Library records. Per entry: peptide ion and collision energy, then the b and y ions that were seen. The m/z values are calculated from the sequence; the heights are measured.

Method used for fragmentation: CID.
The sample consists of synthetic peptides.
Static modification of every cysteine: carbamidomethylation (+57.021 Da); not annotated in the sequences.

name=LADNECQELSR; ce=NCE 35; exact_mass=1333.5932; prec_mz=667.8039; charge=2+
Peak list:
262.151 (40%) "y2+"
300.155 (9%) "b3+"
375.235 (36%) "y3+"
414.198 (6%) "b4+"
461.208 (2%) "y7++"
504.278 (43%) "y4+"
518.230 (7%) "y8++"
543.241 (21%) "b5+"
575.743 (39%) "y9++"
611.262 (21%) "y10++"
632.336 (37%) "y5+"
703.272 (5%) "b6+"
792.367 (100%) "y6+"
831.330 (8%) "b7+"
921.409 (37%) "y7+"
960.373 (13%) "b8+"
1035.452 (28%) "y8+"
1073.457 (16%) "b9+"
1150.479 (43%) "y9+"
1160.489 (6%) "b10+"
1221.516 (4%) "y10+"

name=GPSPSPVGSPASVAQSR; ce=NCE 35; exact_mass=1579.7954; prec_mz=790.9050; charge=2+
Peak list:
242.114 (1%) "b3+"
262.151 (1%) "y2+"
339.166 (2%) "b4+"
390.210 (4%) "y3+"
408.222 (6%) "y8++"
426.198 (7%) "b5+"
451.738 (1%) "y9++"
461.247 (11%) "y4+"
480.249 (1%) "y10++"
523.251 (1%) "b6+"
529.783 (1%) "y11++"
560.315 (5%) "y5+"
578.309 (44%) "y12++"
622.320 (17%) "b7+"
647.347 (9%) "y6+"
670.352 (100%) "y14++"
679.341 (4%) "b8+"
713.868 (19%) "y15++"
718.384 (2%) "y7+"
762.394 (6%) "y16++"
766.373 (6%) "b9+"
815.437 (46%) "y8+"
863.426 (1%) "b10+"
902.469 (13%) "y9+"
934.463 (3%) "b11+"
959.490 (53%) "y10+"
1021.495 (1%) "b12+"
1058.559 (5%) "y11+"
1120.563 (5%) "b13+"
1155.612 (46%) "y12+"
1191.600 (3%) "b14+"
1242.644 (5%) "y13+"
1319.659 (2%) "b15+"
1339.696 (5%) "y14+"
1406.691 (2%) "b16+"
1426.729 (3%) "y15+"

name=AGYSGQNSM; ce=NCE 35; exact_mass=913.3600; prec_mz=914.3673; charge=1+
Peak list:
292.129 (2%) "b3+"
351.133 (11%) "y3+"
379.161 (11%) "b4+"
436.183 (11%) "b5+"
479.192 (18%) "y4+"
536.213 (33%) "y5+"
564.241 (91%) "b6+"
623.245 (71%) "y6+"
678.284 (88%) "b7+"
765.316 (100%) "b8+"
786.309 (65%) "y7+"
843.330 (14%) "y8+"

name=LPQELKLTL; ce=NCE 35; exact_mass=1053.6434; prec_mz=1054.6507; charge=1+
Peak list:
339.203 (1%) "b3+"
346.234 (1%) "y3+"
468.245 (22%) "b4+"
474.329 (5%) "y4+"
581.329 (24%) "b5+"
587.413 (4%) "y5+"
709.424 (40%) "b6+"
716.455 (1%) "y6+"
822.508 (89%) "b7+"
844.514 (4%) "y7+"
923.556 (100%) "b8+"
941.567 (16%) "y8+"

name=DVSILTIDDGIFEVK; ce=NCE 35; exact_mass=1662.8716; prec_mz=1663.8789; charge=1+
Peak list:
522.292 (12%) "y4+"
528.303 (2%) "b5+"
629.350 (6%) "b6+"
692.398 (100%) "y6+"
742.435 (3%) "b7+"
807.425 (51%) "y7+"
857.461 (2%) "b8+"
922.452 (44%) "y8+"
972.488 (3%) "b9+"
1029.510 (7%) "b10+"
1035.536 (17%) "y9+"
1136.583 (26%) "y10+"
1142.594 (9%) "b11+"
1249.667 (23%) "y11+"
1362.751 (4%) "y12+"
1418.705 (5%) "b13+"
1449.784 (15%) "y13+"
1517.773 (8%) "b14+"
1548.852 (69%) "y14+"

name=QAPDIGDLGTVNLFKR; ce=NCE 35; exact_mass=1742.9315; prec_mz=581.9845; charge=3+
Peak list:
175.119 (1%) "y1+"
200.103 (2%) "b2+"
225.645 (1%) "y3++"
282.187 (1%) "y4++"
297.156 (1%) "b3+"
303.214 (1%) "y2+"
339.208 (1%) "y5++"
388.742 (1%) "y6++"
412.183 (1%) "b4+"
439.266 (1%) "y7++"
450.282 (1%) "y3+"
467.777 (3%) "y8++"
524.319 (13%) "y9++"
525.267 (1%) "b5+"
563.366 (5%) "y4+"
581.833 (1%) "y10++"
582.288 (1%) "b6+"
610.343 (43%) "y11++"
666.885 (15%) "y12++"
677.409 (2%) "y5+"
697.315 (1%) "b7+"
724.399 (7%) "y13++"
772.925 (100%) "y14++"
776.478 (1%) "y6+"
785.417 (1%) "b15++"
808.444 (1%) "y15++"
810.399 (1%) "b8+"
867.421 (1%) "b9+"
877.525 (1%) "y7+"
934.547 (1%) "y8+"
968.468 (1%) "b10+"
1047.631 (1%) "y9+"
1162.658 (1%) "y10+"
1219.679 (1%) "y11+"
1294.664 (1%) "b13+"